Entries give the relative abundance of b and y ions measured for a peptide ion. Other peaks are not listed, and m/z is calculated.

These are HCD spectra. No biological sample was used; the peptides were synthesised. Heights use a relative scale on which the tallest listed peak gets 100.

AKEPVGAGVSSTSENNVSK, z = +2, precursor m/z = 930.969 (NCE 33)
147.113/4 y1; 200.139/46 b2; 234.145/33 y2; 329.182/66 b3; 333.213/9 y3;
447.256/9 y4; 525.303/15 b5; 561.299/17 y5; 582.325/11 b6; 653.362/18 b7;
668.821/4 y14^2+; 690.342/9 y6; 707.844/6 b15^2+; 710.383/7 b8; 718.355/3 y15^2+;
764.866/9 b16^2+; 766.881/100 y16^2+; 777.374/19 y7; 809.452/16 b9; 814.400/4 b17^2+;
831.402/9 y17^2+; 878.421/17 y8; 895.450/4 y18^2+; 896.484/4 b10; 965.453/27 y9;
1052.485/77 y10; 1151.554/14 y11; 1208.575/63 y12; 1279.612/21 y13; 1300.638/8 b14;
1336.634/57 y14; 1435.702/8 y15; 1532.755/34 y16

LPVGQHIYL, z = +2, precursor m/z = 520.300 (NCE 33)
132.102/9 y1; 211.144/21 b2; 295.165/48 y2; 310.213/3 b3; 316.679/42 b6^2+;
367.234/1 b4; 373.221/6 b7^2+; 415.232/1 y7^2+; 454.753/4 b8^2+; 463.758/41 y8^2+;
495.293/5 b5; 545.308/12 y4; 632.352/100 b6; 673.367/1 y5; 730.388/24 y6;
745.436/18 b7; 829.457/22 y7; 908.499/4 b8; 926.509/21 y8

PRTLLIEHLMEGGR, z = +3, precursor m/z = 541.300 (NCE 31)
175.119/9 y1; 254.161/2 b2; 289.162/12 y3; 291.192/2 b5^2+; 400.198/44 y7^2+;
412.255/6 b7^2+; 418.204/23 y4; 464.719/5 y8^2+; 480.785/95 b8^2+; 521.261/4 y9^2+;
537.327/34 b9^2+; 549.245/100 y5; 577.803/2 y10^2+; 581.377/26 b5; 602.847/7 b10^2+;
634.345/2 y11^2+; 662.329/76 y6; 667.368/8 b11^2+; 684.869/4 y12^2+; 694.461/19 b6;
695.879/3 b12^2+; 724.390/2 b13^2+; 799.388/20 y7; 823.504/82 b7; 928.431/7 y8;
960.562/8 b8; 1041.515/2 y9

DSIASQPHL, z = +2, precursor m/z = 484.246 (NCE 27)
132.102/4 y1; 203.066/15 b2; 269.161/5 y2; 316.150/12 b3; 366.214/56 y3;
383.216/5 y7^2+; 387.187/3 b4; 494.272/3 y4; 581.304/38 y5; 652.341/100 y6;
765.425/17 y7

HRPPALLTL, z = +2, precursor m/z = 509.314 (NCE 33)
132.102/13 y1; 233.150/52 y2; 244.640/1 b4^2+; 280.159/13 b5^2+; 294.167/34 b2;
336.701/46 b6^2+; 346.234/1 y3; 393.243/38 b7^2+; 443.767/12 b8^2+; 559.310/31 b5;
672.394/100 b6; 724.460/12 y7; 785.478/57 b7; 880.561/4 y8; 886.526/5 b8

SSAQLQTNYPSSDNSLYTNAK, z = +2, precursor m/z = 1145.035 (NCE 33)
147.113/9 y1; 175.071/10 b2; 218.150/14 y2; 246.108/9 b3; 332.193/17 y3;
374.167/47 b4; 433.241/37 y4; 487.251/33 b5; 596.304/45 y5; 615.310/6 b6;
709.388/16 y6; 716.357/6 b7; 796.420/12 y7; 830.400/3 b8; 910.463/19 y8;
993.464/17 b9; 1025.490/8 y9; 1112.522/8 y10; 1199.554/9 y11; 1296.607/100 y12;
1459.670/19 y13; 1573.713/9 y14; 1674.761/11 y15; 1915.903/4 y17

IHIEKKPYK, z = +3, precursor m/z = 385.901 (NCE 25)
147.113/13 y1; 204.118/7 y3^2+; 251.150/51 b2; 268.166/7 y4^2+; 310.176/8 y2;
332.213/22 y5^2+; 364.234/13 b3; 375.237/17 b6^2+; 396.734/2 y6^2+; 407.229/50 y3;
453.276/70 y7^2+; 493.277/16 b4; 505.295/7 b8^2+; 521.806/100 y8^2+; 535.324/9 y4;
621.372/3 b5; 663.419/7 y5; 749.467/1 b6; 792.461/11 y6; 905.545/3 y7

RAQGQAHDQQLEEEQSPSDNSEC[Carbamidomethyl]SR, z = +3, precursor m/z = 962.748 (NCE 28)
175.119/4 y1; 262.151/3 y2; 356.204/3 b3; 375.194/5 b7^2+; 422.182/7 y3;
432.707/11 b8^2+; 496.736/18 b9^2+; 526.209/18 y9^2+; 541.284/8 b5; 551.224/4 y4;
560.766/50 b10^2+; 569.725/7 y10^2+; 612.321/10 b6; 617.308/46 b11^2+; 638.256/8 y5;
681.829/52 b12^2+; 746.350/41 b13^2+; 749.380/12 b7; 752.299/17 y6; 810.872/49 b14^2+;
864.407/17 b8; 867.326/6 y7; 874.901/71 b15^2+; 918.417/87 b16^2+; 954.358/8 y8;
992.466/5 b9; 1010.459/5 b18^2+; 1011.919/4 y17^2+; 1051.411/100 y9; 1067.973/10 b19^2+;
1120.524/6 b10; 1137.962/6 y19^2+; 1138.443/52 y10; 1173.480/5 y20^2+; 1266.501/20 y11;
1362.651/6 b12; 1395.544/16 y12; 1524.587/12 y13; 1653.629/8 y14; 1766.713/5 y15

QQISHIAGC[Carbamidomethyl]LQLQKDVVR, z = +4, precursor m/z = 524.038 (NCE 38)
175.119/97 y1; 257.124/6 b2; 274.187/18 y2; 297.653/7 b5^2+; 308.692/9 y5^2+;
370.208/8 b3; 373.256/70 y3; 429.264/11 y7^2+; 488.283/78 y4; 546.303/25 y14^3+;
549.835/18 y9^2+; 554.782/11 b10^2+; 575.314/18 y15^3+; 594.299/11 b5; 616.378/78 y5;
629.850/18 y10^2+; 658.361/58 y11^2+; 693.880/100 y12^2+; 744.436/87 y6; 750.422/36 y13^2+;
857.520/82 y7; 985.579/44 y8; 1098.663/13 y9

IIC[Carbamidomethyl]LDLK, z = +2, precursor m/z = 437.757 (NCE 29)
147.113/9 y1; 227.175/14 b2; 260.197/24 y2; 324.673/2 y5^2+; 375.224/16 y3;
381.215/3 y6^2+; 387.206/5 b3; 488.308/11 y4; 615.317/2 b5; 648.339/100 y5;
761.423/39 y6